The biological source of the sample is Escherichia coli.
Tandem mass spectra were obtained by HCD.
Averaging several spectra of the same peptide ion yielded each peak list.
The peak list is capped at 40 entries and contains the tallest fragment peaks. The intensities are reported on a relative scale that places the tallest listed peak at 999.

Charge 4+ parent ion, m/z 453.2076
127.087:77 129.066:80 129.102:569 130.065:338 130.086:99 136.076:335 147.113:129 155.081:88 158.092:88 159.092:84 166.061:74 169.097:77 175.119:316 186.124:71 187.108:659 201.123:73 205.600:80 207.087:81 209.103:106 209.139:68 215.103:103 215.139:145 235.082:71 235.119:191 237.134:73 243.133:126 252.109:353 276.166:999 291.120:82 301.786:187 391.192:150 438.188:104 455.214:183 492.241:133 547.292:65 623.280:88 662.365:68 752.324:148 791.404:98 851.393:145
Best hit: HNWQGQAHVEMTDTR, probability 99%
Mods: none | Matched intensity: 37% | Bonds covered: 8 of 14 | Species: Escherichia coli | Order taken from the database: H1-N2, Q4-H8, E10-M11
Peak labels:
m/z 175.119: y(1)+
m/z 276.166: y(2)+
m/z 391.192: y(3)+
m/z 492.241: y(4)+
m/z 752.324: y(6)+
m/z 851.393: y(7)+
m/z 252.109: b(2)+
m/z 438.188: b(3)+
m/z 158.092: y(1)-NH3+
m/z 235.082: b(2)-NH3+
m/z 159.092: immonium W